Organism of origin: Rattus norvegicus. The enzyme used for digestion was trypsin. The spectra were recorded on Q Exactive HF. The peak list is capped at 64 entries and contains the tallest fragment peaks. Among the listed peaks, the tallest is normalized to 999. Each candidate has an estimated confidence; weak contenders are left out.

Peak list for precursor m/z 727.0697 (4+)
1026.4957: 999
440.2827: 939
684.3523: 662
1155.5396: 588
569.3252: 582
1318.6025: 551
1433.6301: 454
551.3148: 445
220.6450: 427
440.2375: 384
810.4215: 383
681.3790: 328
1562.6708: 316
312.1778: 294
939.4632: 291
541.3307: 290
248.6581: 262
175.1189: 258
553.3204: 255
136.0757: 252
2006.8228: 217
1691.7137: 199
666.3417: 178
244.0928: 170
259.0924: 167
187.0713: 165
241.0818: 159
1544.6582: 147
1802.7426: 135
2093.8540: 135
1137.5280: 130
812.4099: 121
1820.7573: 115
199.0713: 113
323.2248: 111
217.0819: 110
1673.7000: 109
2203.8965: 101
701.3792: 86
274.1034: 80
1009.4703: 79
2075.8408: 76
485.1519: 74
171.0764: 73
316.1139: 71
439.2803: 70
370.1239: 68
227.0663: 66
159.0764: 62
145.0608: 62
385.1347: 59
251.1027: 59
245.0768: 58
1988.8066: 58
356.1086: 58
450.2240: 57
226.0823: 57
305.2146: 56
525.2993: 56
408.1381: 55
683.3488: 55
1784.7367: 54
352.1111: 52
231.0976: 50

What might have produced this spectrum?
[TMTpro]-YTDQSGEEEEDYESEEQIQHR (confidence 0.99)

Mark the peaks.
136.0757 -> Y immonium | 145.0608 -> SG internal | 159.0764 -> GE-28 internal | 175.1189 -> y_1 | 187.0713 -> GE internal | 199.0713 -> TD-18 internal | 217.0819 -> TD internal | 227.0663 -> ED-18 internal | 231.0976 -> EE-28 internal | 241.0818 -> EE-18 internal | 244.0928 -> DQ internal | 245.0768 -> ED internal | 259.0924 -> EE internal | 274.1034 -> SGE internal | 305.2146 -> tag ion | 312.1778 -> y_2 | 316.1139 -> GEE internal | 408.1381 -> EDY internal | 440.2375 -> y_3 | 440.2827 -> a_1 | 541.3307 -> a_2 | 551.3148 -> b_2-18 | 553.3204 -> y_4 | 569.3252 -> b_2 | 666.3417 -> b_3-18 | 681.3790 -> y_5 | 684.3523 -> b_3 | 810.4215 -> y_6 | 812.4099 -> b_4 | 939.4632 -> y_7 | 1009.4703 -> y_8-17 | 1026.4957 -> y_8 | 1137.5280 -> y_9-18 | 1155.5396 -> y_9 | 1318.6025 -> y_10 | 1433.6301 -> y_11 | 1544.6582 -> y_12-18 | 1562.6708 -> y_12 | 1673.7000 -> y_13-18 | 1691.7137 -> y_13 | 1802.7426 -> y_14-18 | 1820.7573 -> y_14 | 1988.8066 -> y_16-18 | 2006.8228 -> y_16 | 2075.8408 -> y_17-18 | 2093.8540 -> y_17 | 2203.8965 -> y_18-18

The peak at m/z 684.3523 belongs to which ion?
For m/z 684.3523, the assignment is b_3: the first 3 residues (YTD), charge 1+.